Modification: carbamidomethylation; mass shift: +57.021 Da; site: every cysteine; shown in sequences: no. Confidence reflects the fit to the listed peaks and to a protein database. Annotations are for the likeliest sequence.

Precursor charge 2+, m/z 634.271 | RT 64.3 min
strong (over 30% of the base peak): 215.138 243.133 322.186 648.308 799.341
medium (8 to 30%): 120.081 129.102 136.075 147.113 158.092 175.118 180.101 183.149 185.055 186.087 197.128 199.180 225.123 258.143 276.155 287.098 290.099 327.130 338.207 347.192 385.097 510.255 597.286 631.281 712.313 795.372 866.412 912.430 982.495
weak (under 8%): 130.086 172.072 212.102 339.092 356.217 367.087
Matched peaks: y1 +R at 175.118, y2 +F at 322.186, y5 +PND at 648.308, y6 +F at 795.372, y7 +A at 866.412, y1-17 at 158.092, y5-17 at 631.281, b4-17 at 385.097, internal-N[+0.9840]GN at 287.098, internal-PND at 327.130, immonium F at 120.081
Peptide call: DN[+0.9840]GNAFPNDFR, probability 0.85; DNGN[+0.9840]AFPNDFR, probability 0.15
The peaks do not settle the modification site.
Mods: deamidation on N2
Chemical formula: C54H74N16O20
From protein: Lysine--tRNA ligase (lysS, B4F0M6)
Location: 30-40
Organism: Proteus mirabilis
Neutral mass: 1266.527 Da
Residues whose order the peaks leave open: D1-N4, P7-D9

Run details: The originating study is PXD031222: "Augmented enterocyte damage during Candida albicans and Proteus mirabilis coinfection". The study covers Candida albicans and Proteus mirabilis HI4320. The study asks why coinfection of enterocytes with Candida albicans and Proteus mirabilis causes more host cell damage than either microbe alone. For proteomics, P. mirabilis was grown in plain cell culture medium (KBM) or in Candida-conditioned KBM (CCM) for 5 h. Bacterial pellets (proteome) and supernatants (secretome) were analysed to compare hemolysin HpmA abundance. Conditions of this sample: strain: HI4320; medium: KBM cell culture medium; treatment: none (unconditioned medium); time: 5 h. The peptides come from proteins digested with trypsin. Instrument used: Q Exactive HF.